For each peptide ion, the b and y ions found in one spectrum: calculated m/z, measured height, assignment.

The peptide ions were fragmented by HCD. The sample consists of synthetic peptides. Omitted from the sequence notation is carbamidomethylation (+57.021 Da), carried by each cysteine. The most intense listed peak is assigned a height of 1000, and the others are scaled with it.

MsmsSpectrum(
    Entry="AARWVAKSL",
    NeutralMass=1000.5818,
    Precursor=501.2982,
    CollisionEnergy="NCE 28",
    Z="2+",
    data=[(132.102, 90, "y1"), (143.081, 20, "b2"), (219.134, 530, "y2"), (299.183, 50, "b3"), (328.187, 10, "b6^2"), (347.229, 130, "y3"), (392.235, 190, "b7^2"), (435.751, 900, "b8^2"), (465.780, 10, "y8^2"), (485.262, 40, "b4"), (517.334, 10, "y5"), (584.330, 330, "b5"), (655.367, 1000, "b6"), (703.414, 20, "y6"), (783.462, 770, "b7"), (870.494, 20, "b8")]
)

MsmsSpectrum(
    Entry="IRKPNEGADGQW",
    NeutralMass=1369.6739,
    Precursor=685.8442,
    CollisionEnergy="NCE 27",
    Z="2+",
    data=[(205.097, 180, "y1"), (270.192, 90, "b2"), (333.156, 60, "y2"), (390.177, 80, "y3"), (398.287, 120, "b3"), (433.746, 40, "b8^2"), (491.259, 250, "b9^2"), (505.204, 30, "y4"), (519.770, 30, "b10^2"), (583.799, 1000, "b11^2"), (609.383, 60, "b5"), (629.302, 30, "y11^2"), (633.263, 40, "y6"), (738.426, 130, "b6"), (762.305, 20, "y7"), (795.447, 50, "b7"), (866.484, 180, "b8"), (973.401, 100, "y9"), (981.511, 370, "b9"), (1038.533, 150, "b10"), (1101.496, 100, "y10"), (1166.591, 250, "b11")]
)

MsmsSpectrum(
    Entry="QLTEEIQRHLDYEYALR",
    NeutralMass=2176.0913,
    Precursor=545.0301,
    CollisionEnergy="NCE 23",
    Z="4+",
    data=[(175.119, 125, "y1"), (242.150, 250, "b2"), (261.655, 250, "y4^2"), (288.203, 312, "y2"), (326.177, 62, "y5^2"), (359.240, 812, "y3"), (522.303, 1000, "y4"), (526.279, 188, "y12^3"), (569.293, 125, "y13^3"), (606.960, 62, "b14^3"), (612.308, 188, "y14^3"), (645.990, 1000, "y15^3"), (651.346, 125, "y5"), (683.685, 250, "y16^3"), (732.373, 125, "y11^2"), (814.409, 188, "y6"), (828.405, 125, "b13^2"), (929.436, 125, "y7")]
)

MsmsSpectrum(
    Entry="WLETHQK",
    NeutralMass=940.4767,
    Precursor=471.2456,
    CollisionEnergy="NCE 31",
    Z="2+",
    data=[(147.113, 155, "y1"), (275.171, 179, "y2"), (300.171, 155, "b2"), (334.164, 131, "b5^2"), (398.193, 155, "b6^2"), (412.230, 214, "y3"), (513.278, 333, "y4"), (642.321, 1000, "y5"), (667.320, 131, "b5"), (755.405, 738, "y6"), (795.378, 119, "b6")]
)

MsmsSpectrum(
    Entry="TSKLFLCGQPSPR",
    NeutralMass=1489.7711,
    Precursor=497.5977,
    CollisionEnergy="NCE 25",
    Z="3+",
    data=[(189.087, 30, "b2"), (228.632, 210, "y4^2"), (272.172, 30, "y2"), (317.182, 10, "b3"), (359.204, 30, "y3"), (401.187, 40, "y7^2"), (425.728, 90, "b7^2"), (430.266, 40, "b4"), (456.257, 1000, "y4"), (457.729, 10, "y8^2"), (518.268, 60, "b9^2"), (577.334, 90, "b5"), (584.315, 40, "y5"), (641.337, 150, "y6"), (651.853, 50, "y11^2"), (690.419, 150, "b6"), (695.369, 30, "y12^2"), (801.367, 60, "y7"), (850.449, 60, "b7"), (907.471, 50, "b8"), (1035.529, 50, "b9")]
)

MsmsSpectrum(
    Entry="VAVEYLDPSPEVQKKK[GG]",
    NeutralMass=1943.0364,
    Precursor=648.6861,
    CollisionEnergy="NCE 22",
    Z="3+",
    data=[(171.113, 380, "b2"), (270.181, 210, "b3"), (399.224, 160, "b4"), (485.788, 60, "y7^2"), (529.304, 20, "y8^2"), (562.287, 90, "b5"), (577.830, 720, "y9^2"), (635.344, 500, "y10^2"), (675.371, 70, "b6"), (691.886, 560, "y11^2"), (773.417, 1000, "y12^2"), (790.398, 60, "b7"), (837.938, 930, "y13^2"), (887.473, 570, "y14^2"), (922.991, 170, "y15^2"), (1154.653, 50, "y9"), (1269.680, 20, "y10")]
)

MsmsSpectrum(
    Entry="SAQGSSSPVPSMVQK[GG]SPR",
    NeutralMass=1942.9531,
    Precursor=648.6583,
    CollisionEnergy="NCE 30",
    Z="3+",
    data=[(159.076, 160, "b2"), (175.119, 20, "y1"), (272.172, 80, "y2"), (287.135, 50, "b3"), (344.156, 60, "b4"), (359.204, 130, "y3"), (365.204, 20, "y5^2"), (414.738, 40, "y6^2"), (431.188, 30, "b5"), (480.258, 30, "y7^2"), (518.221, 10, "b6"), (523.774, 10, "y8^2"), (572.301, 1000, "y9^2"), (601.342, 170, "y4"), (605.253, 40, "b7"), (621.835, 20, "y10^2"), (670.361, 140, "y11^2"), (702.305, 20, "b8"), (713.877, 80, "y12^2"), (729.400, 300, "y5"), (757.393, 20, "y13^2"), (800.909, 30, "y14^2"), (801.374, 50, "b9"), (828.469, 200, "y6"), (885.428, 10, "b17^2"), (893.449, 20, "y16^2"), (959.509, 80, "y7"), (1046.541, 120, "y8"), (1143.594, 740, "y9"), (1242.662, 20, "y10"), (1339.715, 70, "y11")]
)

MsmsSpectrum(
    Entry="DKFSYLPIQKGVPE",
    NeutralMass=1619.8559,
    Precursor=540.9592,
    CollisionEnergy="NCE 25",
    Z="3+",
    data=[(148.060, 20, "y1"), (244.129, 40, "b2"), (245.113, 1000, "y2"), (377.692, 40, "b6^2"), (391.198, 30, "b3"), (426.219, 100, "b7^2"), (434.250, 980, "y8^2"), (478.230, 30, "b4"), (490.792, 30, "y9^2"), (529.298, 60, "y5"), (639.348, 130, "b11^2"), (641.293, 510, "b5"), (657.357, 200, "y6"), (688.882, 310, "b12^2"), (689.374, 200, "y12^2"), (754.377, 420, "b6"), (770.441, 70, "y7"), (851.430, 20, "b7"), (867.493, 370, "y8"), (964.514, 20, "b8"), (1092.572, 10, "b9")]
)

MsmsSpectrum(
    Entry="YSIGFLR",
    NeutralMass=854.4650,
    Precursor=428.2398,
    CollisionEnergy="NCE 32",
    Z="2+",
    data=[(175.119, 200, "y1"), (251.103, 220, "b2"), (288.203, 70, "y2"), (435.271, 70, "y3"), (492.293, 1000, "y4"), (605.377, 850, "y5"), (692.409, 930, "y6")]
)

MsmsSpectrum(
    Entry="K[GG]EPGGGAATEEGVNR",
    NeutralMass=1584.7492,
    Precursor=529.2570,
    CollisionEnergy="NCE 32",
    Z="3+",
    data=[(175.119, 100, "y1"), (223.130, 10, "y4^2"), (289.162, 190, "y2"), (320.656, 40, "b6^2"), (352.172, 30, "y6^2"), (356.175, 90, "b7^2"), (372.188, 300, "b2"), (388.230, 110, "y3"), (391.693, 40, "b8^2"), (402.696, 70, "y7^2"), (442.217, 70, "b9^2"), (445.252, 900, "y4"), (526.262, 30, "b4"), (574.294, 1000, "y5"), (583.283, 40, "b5"), (607.792, 90, "y13^2"), (640.305, 360, "b6"), (703.337, 770, "y6"), (711.342, 670, "b7"), (782.379, 410, "b8"), (804.385, 560, "y7"), (875.422, 140, "y8"), (883.427, 90, "b9"), (1012.469, 50, "b10")]
)

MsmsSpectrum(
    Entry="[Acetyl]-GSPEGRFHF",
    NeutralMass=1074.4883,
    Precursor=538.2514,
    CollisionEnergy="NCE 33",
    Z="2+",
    data=[(166.086, 220, "y1"), (187.071, 30, "b2"), (284.124, 160, "b3"), (303.145, 280, "y2"), (332.172, 80, "y5^2"), (396.693, 40, "y6^2"), (445.219, 1000, "y7^2"), (450.214, 50, "y3"), (455.712, 310, "b8^2"), (488.735, 30, "y8^2"), (606.315, 40, "y4"), (626.289, 270, "b6"), (663.336, 670, "y5"), (773.358, 440, "b7"), (792.379, 490, "y6"), (889.432, 330, "y7"), (910.417, 160, "b8")]
)

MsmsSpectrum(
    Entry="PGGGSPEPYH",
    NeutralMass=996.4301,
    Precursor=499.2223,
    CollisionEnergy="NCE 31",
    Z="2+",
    data=[(155.081, 80, "b2"), (156.077, 1000, "y1"), (212.103, 40, "b3"), (269.124, 20, "b4"), (319.140, 20, "y2"), (321.648, 10, "y5^2"), (356.156, 90, "b5"), (416.193, 220, "y3"), (582.252, 80, "b7"), (642.288, 120, "y5"), (729.320, 20, "y6"), (786.342, 20, "y7"), (842.368, 30, "b9"), (843.363, 80, "y8"), (900.385, 210, "y9")]
)